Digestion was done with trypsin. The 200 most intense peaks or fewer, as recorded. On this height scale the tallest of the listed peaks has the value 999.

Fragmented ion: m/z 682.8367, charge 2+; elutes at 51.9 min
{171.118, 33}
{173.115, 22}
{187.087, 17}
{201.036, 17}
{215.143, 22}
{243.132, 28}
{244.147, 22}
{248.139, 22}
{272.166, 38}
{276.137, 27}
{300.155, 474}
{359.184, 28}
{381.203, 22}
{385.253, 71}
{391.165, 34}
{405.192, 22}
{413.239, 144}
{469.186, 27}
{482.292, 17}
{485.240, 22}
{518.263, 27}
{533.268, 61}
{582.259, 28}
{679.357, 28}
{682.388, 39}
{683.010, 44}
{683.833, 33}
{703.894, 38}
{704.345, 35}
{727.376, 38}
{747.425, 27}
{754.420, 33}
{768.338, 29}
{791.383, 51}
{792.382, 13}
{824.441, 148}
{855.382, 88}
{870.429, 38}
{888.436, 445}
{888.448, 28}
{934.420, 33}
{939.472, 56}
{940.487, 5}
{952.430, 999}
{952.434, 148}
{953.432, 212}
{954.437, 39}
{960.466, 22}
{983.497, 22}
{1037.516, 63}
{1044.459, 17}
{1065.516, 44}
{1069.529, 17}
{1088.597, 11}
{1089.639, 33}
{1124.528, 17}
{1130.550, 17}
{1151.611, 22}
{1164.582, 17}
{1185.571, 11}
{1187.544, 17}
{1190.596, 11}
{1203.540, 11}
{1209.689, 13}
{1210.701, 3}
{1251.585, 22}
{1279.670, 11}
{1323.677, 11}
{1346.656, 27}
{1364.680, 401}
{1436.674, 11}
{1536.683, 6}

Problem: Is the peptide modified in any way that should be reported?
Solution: Yes, the following: oxidation on M9 and oxidation on M10.

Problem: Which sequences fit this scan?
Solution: LGELPSWIM[Oxidation]M[Oxidation]R
Match confidence: 99%

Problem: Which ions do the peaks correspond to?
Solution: 300.155 -> b3; 405.192 -> y3-CH4SO; 413.239 -> b4; 469.186 -> y3; 533.268 -> y8 2+; 768.338 -> y5; 791.383 -> y6-CH4SO; 792.382 -> y6-CH4SO isotope; 855.382 -> y6; 888.436 -> y7-CH4SO; 934.420 -> y7-H2O; 952.434 -> y7; 1065.516 -> y8; 1251.585 -> y10

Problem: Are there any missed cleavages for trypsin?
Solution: It has none.